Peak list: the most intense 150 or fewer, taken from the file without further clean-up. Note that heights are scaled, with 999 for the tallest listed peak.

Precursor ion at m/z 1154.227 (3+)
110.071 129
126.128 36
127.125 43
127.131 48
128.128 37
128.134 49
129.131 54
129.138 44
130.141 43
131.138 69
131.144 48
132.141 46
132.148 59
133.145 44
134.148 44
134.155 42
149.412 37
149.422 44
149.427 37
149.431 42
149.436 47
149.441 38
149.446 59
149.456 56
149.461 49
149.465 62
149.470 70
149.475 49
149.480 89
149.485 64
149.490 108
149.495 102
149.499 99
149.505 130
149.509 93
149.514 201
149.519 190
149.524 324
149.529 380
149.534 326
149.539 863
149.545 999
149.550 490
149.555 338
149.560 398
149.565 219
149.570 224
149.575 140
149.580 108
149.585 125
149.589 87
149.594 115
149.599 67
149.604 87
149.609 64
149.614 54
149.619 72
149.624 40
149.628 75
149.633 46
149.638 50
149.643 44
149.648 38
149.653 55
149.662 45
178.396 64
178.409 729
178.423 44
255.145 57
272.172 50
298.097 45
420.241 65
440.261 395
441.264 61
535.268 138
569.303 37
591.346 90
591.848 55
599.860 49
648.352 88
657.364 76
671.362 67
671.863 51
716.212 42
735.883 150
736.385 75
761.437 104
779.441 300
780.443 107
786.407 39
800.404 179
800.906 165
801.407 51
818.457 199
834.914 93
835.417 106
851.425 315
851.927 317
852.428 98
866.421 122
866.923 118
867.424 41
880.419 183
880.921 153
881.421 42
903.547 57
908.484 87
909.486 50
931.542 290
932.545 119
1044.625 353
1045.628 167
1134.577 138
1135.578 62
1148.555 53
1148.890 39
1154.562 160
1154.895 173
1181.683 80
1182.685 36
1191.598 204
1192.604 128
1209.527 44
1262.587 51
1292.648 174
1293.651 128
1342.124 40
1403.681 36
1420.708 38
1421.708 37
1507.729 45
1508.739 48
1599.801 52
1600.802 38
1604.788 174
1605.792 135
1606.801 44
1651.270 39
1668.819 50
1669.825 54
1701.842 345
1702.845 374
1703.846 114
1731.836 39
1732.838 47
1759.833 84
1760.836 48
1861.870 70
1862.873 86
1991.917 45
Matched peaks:
imm H: 110.071
reporter ion: 126.128
reporter ion: 127.125
reporter ion: 127.131
reporter ion: 128.128
reporter ion: 128.134
reporter ion: 129.131
reporter ion: 129.138
reporter ion: 130.141
reporter ion: 131.138
reporter ion: 131.144
reporter ion: 132.141
reporter ion: 132.148
reporter ion: 133.145
reporter ion: 134.148
reporter ion: 134.155
y2-NH3: 255.145
y2: 272.172
b1: 420.241
y4: 440.261
y4 M+1: 441.264
b2: 535.268
y5: 569.303
b8^2: 591.346
b8^2 M+1: 591.848
b3: 648.352
b9^2: 671.362
b9^2 M+1: 671.863
b10^2: 735.883
b10^2 M+1: 736.385
b4: 761.437
y7: 779.441
y7 M+1: 780.443
b11^2: 800.404
b11^2 M+1: 800.906
b11^2 M+2: 801.407
b5: 818.457
y16^2: 851.425
y16^2 M+1: 851.927
y16^2 M+2: 852.428
b12^2: 880.419
b12^2 M+1: 880.921
b12^2 M+2: 881.421
a6: 903.547
y8: 908.484
y8 M+1: 909.486
b6: 931.542
b6 M+1: 932.545
b7: 1044.625
b7 M+1: 1045.628
y10: 1134.577
y10 M+1: 1135.578
prec-NH3^3: 1148.555
prec-NH3^3 M+1: 1148.890
b8: 1181.683
b8 M+1: 1182.685
y11: 1191.598
y11 M+1: 1192.604
y12: 1292.648
y12 M+1: 1293.651
y13-NH3: 1403.681
y13: 1420.708
y13 M+1: 1421.708
y14: 1507.729
y14 M+1: 1508.739
b11: 1599.801
b11 M+1: 1600.802
y15: 1604.788
y15 M+1: 1605.792
y15 M+2: 1606.801
y16: 1701.842
y16 M+1: 1702.845
y16 M+2: 1703.846
a12: 1731.836
a12 M+1: 1732.838
b12: 1759.833
b12 M+1: 1760.836
y17: 1861.870
y17 M+1: 1862.873
Peptide: (tmtpro)-DDLLGLLHC(cam)EEC(cam)PPSQTGPEEPLEPAPR
Confidence: high
Modifications: a TMTpro tag on the N-terminus, carbamidomethylation on C9 and carbamidomethylation on C12; Monoisotopic mass: 3459.6611 Da; Matched intensity: 46%; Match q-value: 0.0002; Organism: Homo sapiens; Observed mass: 3459.659 Da; Residues whose order the peaks leave open: P19-E20, P22-L23, P25-A26, P27-R28

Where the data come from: Sample: Homo sapiens. The sample: strain: HCT116; material: cell lysate; extract: soluble fraction after 48-58 °C heat gradient; multiplexed treatments: water control, O-acetyl-ADP-ribose, ADP-ribose, nicotinamide, NAD, AMP (1 mM each). Proteolysis was carried out with trypsin. Fragmentation was carried out by HCD, with Orbitrap Fusion Lumos as the instrument.